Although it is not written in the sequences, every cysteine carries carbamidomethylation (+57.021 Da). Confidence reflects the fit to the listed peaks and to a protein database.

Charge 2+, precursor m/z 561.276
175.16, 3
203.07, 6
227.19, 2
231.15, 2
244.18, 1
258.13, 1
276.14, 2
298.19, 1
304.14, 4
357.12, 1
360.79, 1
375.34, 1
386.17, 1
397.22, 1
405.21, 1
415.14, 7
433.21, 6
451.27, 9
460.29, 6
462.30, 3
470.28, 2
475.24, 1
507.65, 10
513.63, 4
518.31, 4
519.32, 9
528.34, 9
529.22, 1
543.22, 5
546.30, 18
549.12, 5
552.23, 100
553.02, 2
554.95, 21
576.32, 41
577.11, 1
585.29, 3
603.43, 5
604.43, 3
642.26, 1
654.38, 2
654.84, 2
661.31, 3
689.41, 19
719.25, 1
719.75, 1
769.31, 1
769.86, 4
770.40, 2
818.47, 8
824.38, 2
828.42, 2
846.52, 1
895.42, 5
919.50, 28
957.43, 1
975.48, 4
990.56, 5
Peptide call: MATELGGSVEK
Posterior probability: 99%
Chemical formula: C46H80N12O18S
Bond coverage: 8 of 10
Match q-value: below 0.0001
Protein: Uncharacterized protein (AB1Y20_009044, A0AB34JZM0)
Residues: 209-219
Species: Prymnesium parvum
Measured neutral mass: 1120.537 Da
Residues the ladder does not order: S8-E10
Annotated peaks:
m/z 175.16: a2
m/z 203.07: b2
m/z 304.14: b3
m/z 415.14: b4-18
m/z 433.21: b4
m/z 451.27: y9-18^2
m/z 460.29: y9^2
m/z 462.30: y4
m/z 518.31: a5
m/z 519.32: y5
m/z 528.34: b5-18
m/z 529.22: b5-18 isotope
m/z 546.30: b5
m/z 552.23: precursor-18^2
m/z 576.32: y6
m/z 585.29: b6-18
m/z 603.43: b6
m/z 689.41: y7
m/z 818.47: y8
m/z 828.42: b9-18
m/z 919.50: y9
m/z 975.48: b10
m/z 990.56: y10

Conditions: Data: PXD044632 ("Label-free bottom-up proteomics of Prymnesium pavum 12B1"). Origin (species): Prymnesium parvum. Conditions of this sample: strain: 12B1; material: lyophilized cell pellet; extract: tryptic peptides (urea/SDS lysate). Proteins were digested with trypsin. Instrument = Orbitrap Fusion; fragmentation = CID. The fragment scans are low resolution (about ±0.5 m/z).